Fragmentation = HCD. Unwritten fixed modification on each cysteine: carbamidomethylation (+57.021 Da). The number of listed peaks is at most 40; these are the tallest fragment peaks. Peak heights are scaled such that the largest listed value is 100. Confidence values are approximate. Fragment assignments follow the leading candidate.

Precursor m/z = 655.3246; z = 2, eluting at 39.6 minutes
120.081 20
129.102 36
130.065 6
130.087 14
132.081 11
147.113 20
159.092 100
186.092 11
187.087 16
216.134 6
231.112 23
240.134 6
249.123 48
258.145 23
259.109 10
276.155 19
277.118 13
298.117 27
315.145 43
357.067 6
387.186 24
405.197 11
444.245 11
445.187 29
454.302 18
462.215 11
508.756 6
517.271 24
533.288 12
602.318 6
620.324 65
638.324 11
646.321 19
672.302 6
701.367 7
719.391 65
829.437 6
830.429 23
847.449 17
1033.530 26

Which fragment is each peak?
y1	147.11
y2	276.16
y3	405.20
y4	533.29
y5	620.32
y6	719.39
y7	847.45
y8	1033.53
y8 2+	517.27
b2	277.12
y1-H2O	129.10
y1-NH3	130.09
y2-H2O	258.15
y3-H2O	387.19
y5-H2O	602.32
y7-H2O	829.44
y7-NH3	830.43
y8-NH3 2+	508.76
b2-H2O	259.11
b3-H2O	445.19
a2	249.12
p-H2O 2+	646.32
int(SK)	216.13
int(WQ)	315.15
int(VSKE)	444.25
int(FWQ)	462.22
imm. F	120.08
imm. W	159.09

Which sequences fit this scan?
EFWQVSKEEK [99%]